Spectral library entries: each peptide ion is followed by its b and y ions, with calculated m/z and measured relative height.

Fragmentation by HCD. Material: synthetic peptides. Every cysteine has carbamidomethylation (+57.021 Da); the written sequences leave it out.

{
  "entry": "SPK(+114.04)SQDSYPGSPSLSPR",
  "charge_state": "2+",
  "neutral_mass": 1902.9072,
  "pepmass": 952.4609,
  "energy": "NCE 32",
  "peak_list": {"897.479": [999, "y9"], "427.230": [390, "b3"], "1477.692": [320, "y14"], "1147.574": [260, "y11"], "656.373": [240, "y6"], "1262.601": [190, "y12"], "1060.542": [160, "y10"], "1007.443": [130, "b8"], "1390.660": [130, "y13"], "359.204": [80, "y3"], "514.262": [80, "b4"], "908.945": [80, "y16²⁺"], "272.172": [70, "y2"], "800.426": [70, "y8"], "757.348": [60, "b6"], "642.321": [50, "b5"], "743.405": [40, "y7"], "844.380": [40, "b7"], "1719.830": [40, "y15"], "185.092": [20, "b2"], "472.288": [20, "y4"], "559.320": [20, "y5"], "860.418": [20, "y15²⁺"], "1248.549": [20, "b11"], "175.119": [10, "y1"], "1161.517": [10, "b10"]}
}

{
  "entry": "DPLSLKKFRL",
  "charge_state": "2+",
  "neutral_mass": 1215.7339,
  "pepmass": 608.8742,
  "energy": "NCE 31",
  "peak_list": {"551.361": [999, "y9²⁺"], "891.577": [180, "y7"], "691.461": [110, "y5"], "563.366": [100, "y4"], "446.292": [80, "y7²⁺"], "502.834": [80, "y8²⁺"], "804.545": [70, "y6"], "213.087": [60, "b2"], "326.171": [50, "b3"], "413.203": [50, "b4"], "543.327": [50, "b9²⁺"], "1004.661": [50, "y8"], "435.271": [40, "y3"], "288.203": [10, "y2"], "526.287": [10, "b5"]}
}

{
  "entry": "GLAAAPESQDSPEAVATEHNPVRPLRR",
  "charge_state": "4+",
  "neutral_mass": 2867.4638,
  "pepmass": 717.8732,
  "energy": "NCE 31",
  "peak_list": {"829.090": [999, "y22³⁺"], "242.150": [260, "b3"], "313.187": [240, "b4"], "921.508": [230, "y16²⁺"], "852.769": [190, "y23³⁺"], "965.024": [180, "y17²⁺"], "384.224": [170, "b5"], "723.408": [160, "y12²⁺"], "1130.083": [120, "y20²⁺"], "175.119": [110, "y1"], "171.113": [100, "b2"], "1022.538": [100, "y18²⁺"], "687.889": [90, "y11²⁺"], "572.844": [70, "y9²⁺"], "753.724": [70, "y20³⁺"], "772.942": [70, "y13²⁺"], "808.461": [70, "y14²⁺"], "614.675": [60, "y16³⁺"], "796.739": [50, "y21³⁺"], "876.448": [50, "y24³⁺"], "643.685": [40, "y17³⁺"], "1086.567": [40, "y19²⁺"], "515.630": [30, "y13³⁺"], "637.365": [30, "y10²⁺"], "1194.604": [30, "y21²⁺"], "447.293": [20, "y7²⁺"], "482.608": [20, "y12³⁺"], "682.028": [20, "y18³⁺"], "872.982": [20, "y15²⁺"], "900.127": [20, "y25³⁺"]}
}